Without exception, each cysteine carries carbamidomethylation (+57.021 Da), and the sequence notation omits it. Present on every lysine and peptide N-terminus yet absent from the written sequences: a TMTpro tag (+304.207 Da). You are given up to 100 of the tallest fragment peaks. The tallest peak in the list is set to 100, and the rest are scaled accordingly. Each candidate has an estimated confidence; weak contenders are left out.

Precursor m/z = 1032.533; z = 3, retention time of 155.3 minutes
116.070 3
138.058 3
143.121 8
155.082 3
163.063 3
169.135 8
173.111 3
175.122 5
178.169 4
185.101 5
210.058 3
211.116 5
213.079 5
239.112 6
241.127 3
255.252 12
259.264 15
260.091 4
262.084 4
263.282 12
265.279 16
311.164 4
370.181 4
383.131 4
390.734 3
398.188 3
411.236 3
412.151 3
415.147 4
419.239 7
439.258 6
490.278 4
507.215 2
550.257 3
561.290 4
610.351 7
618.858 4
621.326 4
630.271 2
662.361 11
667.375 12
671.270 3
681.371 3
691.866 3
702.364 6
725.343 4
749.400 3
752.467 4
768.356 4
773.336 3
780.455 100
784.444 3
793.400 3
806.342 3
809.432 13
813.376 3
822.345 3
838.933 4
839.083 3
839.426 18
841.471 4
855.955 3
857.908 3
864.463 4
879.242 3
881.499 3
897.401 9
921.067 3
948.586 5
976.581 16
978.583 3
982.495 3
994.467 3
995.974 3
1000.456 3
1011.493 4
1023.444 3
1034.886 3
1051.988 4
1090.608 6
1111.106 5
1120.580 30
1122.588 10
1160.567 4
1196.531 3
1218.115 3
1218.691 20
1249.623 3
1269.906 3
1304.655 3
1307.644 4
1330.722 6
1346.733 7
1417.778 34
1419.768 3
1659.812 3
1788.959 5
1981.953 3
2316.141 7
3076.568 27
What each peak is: y1 175.122; y3 419.239; y4 490.278; y6 662.361; y7 809.432; y10 1120.580; y11 1249.623; y22 2316.141; b3 667.375; b4 780.455; b6 976.581; b7 1090.608; b8 1218.691; b9 1346.733; b10 1417.778; y19-H2O^2 994.467; y20-NH3^2 1051.988; b13-NH3 1659.812; a4 752.467; a6 948.586
Ranking:
1. SQFLPVNQQASDGLGEPDVFATAPFR, very high, 99%
Mods: only the fixed ones | Calculated monoisotopic mass: 3094.5685 Da | Intensity explained: 43% | Precursor neutral mass: 3094.577 Da | Residues the ladder does not order: S1-F3, P5-V6, S11-G15, P17-V19, A21-T22, P24-F25

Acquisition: The sample was taken from Cricetulus griseus. Sample conditions: run type: fraction series; strain: CHO-K1 GS; material: cells; extract: tryptic peptides, high pH reversed-phase fraction; fraction: fraction 3. The enzyme used for digestion was trypsin. Spectrometer: timsTOF Pro.